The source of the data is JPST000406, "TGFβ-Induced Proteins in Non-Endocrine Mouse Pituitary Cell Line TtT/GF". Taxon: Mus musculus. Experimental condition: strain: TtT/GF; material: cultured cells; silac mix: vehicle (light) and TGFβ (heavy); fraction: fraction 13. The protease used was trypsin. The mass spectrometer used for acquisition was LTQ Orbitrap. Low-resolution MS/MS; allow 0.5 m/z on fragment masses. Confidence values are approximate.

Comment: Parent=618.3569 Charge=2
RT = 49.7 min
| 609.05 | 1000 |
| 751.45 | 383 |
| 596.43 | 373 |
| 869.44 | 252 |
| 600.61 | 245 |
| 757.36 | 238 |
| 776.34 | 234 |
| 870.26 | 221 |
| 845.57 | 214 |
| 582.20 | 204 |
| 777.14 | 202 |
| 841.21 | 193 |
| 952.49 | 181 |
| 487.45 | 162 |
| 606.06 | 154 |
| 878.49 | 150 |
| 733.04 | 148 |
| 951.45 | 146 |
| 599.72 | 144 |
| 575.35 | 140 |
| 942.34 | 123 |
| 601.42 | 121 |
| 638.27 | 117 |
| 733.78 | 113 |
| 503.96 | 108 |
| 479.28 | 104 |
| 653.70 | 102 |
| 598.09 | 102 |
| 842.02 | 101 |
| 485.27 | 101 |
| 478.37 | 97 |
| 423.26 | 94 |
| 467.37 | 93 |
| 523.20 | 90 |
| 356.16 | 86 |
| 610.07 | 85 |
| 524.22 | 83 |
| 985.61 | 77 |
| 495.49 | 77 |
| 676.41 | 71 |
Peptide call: ANVTVLDTQIR[Label:13C(6)] - very strong
Modified residues: a heavy SILAC label on R11 | Elemental formula: C46[13C]6H92N16O18 | Calculated monoisotopic mass: 1234.6977 Da | Precursor mass error: +1.3 ppm | Explained intensity: 30% | Cleavages seen: 5 of 10 | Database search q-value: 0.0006 | Order not fixed by the main ion series: A1-V3, T4-V5, T8-Q9, I10-R11
Peaks accounted for: precursor-18^2+ (609.05); y6 (751.45); y8 (951.45); b9 (942.34); y5 (638.27); b6 (598.09); b5 (485.27); y4 (523.20)